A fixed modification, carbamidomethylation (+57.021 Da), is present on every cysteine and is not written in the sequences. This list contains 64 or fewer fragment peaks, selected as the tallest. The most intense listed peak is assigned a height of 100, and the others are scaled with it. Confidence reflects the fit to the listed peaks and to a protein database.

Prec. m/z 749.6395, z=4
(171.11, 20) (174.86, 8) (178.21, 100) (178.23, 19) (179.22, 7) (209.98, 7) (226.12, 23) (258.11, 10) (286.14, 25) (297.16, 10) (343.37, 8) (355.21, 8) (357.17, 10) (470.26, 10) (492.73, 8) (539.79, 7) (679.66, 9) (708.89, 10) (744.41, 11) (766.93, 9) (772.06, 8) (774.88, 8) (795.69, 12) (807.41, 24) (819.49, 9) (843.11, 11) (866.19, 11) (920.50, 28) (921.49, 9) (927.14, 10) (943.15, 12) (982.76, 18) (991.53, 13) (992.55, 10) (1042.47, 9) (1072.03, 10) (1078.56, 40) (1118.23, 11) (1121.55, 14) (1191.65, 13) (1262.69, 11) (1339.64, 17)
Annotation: 355.21 [y3]; 807.41 [y7]; 920.50 [y8]; 991.53 [y9]; 1078.56 [y10]; 539.79 [y10^2]; 1191.65 [y11]; 744.41 [y14^2]; 171.11 [b2]; 286.14 [b3]; 357.17 [b4]; 470.26 [b5]; 1262.69 [b13]; 258.11 [internal-ADA]; 297.16 [internal-PQA]
Best candidate: VADALTLAVGHVDDMPQALSALSDLHAHK (good, 90%)
Modified residues: none
Precursor error: +1.9 ppm
Explained intensity: 38%
Neutral mass: 2994.529 Da
Stretches of unproven order: V1-A2, T6-D13, D14-M15, P16-A18, S23-H26, A27-K29

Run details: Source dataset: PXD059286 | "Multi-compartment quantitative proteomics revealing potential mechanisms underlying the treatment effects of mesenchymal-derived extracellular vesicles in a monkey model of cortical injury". Sample organism: Macaca mulatta. Conditions of this sample: material: depleted plasma; health: cortical injury of primary motor cortex; time: 14 days after injury (before second infusion). For digestion, trypsin was used. Recorded with HCD fragmentation (instrument: Orbitrap Fusion Lumos).